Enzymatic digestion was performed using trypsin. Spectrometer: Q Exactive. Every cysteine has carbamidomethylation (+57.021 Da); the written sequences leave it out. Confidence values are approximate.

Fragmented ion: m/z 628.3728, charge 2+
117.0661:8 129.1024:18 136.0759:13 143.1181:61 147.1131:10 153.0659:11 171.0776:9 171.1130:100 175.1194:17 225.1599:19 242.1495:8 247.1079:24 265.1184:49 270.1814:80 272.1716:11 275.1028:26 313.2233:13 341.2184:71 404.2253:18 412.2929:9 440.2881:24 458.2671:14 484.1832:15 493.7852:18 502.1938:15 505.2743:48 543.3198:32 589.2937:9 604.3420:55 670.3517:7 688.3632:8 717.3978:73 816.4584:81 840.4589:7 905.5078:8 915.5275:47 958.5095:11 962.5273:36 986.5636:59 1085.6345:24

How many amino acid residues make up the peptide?
12 residues long.

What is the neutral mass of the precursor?
(m/z − 1.00728) × 2 = 1254.731 Da.

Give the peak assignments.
[(147.1131, "y1 +K"), (816.4584, "y7"), (915.5275, "y8 +V"), (458.2671, "y8++"), (986.5636, "y9 +A"), (493.7852, "y9++"), (1085.6345, "y10 +V"), (543.3198, "y10++"), (171.1130, "b2 +AV"), (270.1814, "b3 +V"), (341.2184, "b4 +A"), (440.2881, "b5 +V"), (129.1024, "y1-H2O"), (143.1181, "a2"), (313.2233, "a4"), (412.2929, "a5")]

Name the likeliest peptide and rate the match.
AVVAVVGERLDK
Confidence: 99%
Another precursor seems to contribute: EYGSTLVTGTAR, charge 2, m/z 627.82; its peaks: y1 175.1194, y4 404.2253, y5 505.2743, y6 604.3420, y9 905.5078, y10 962.5273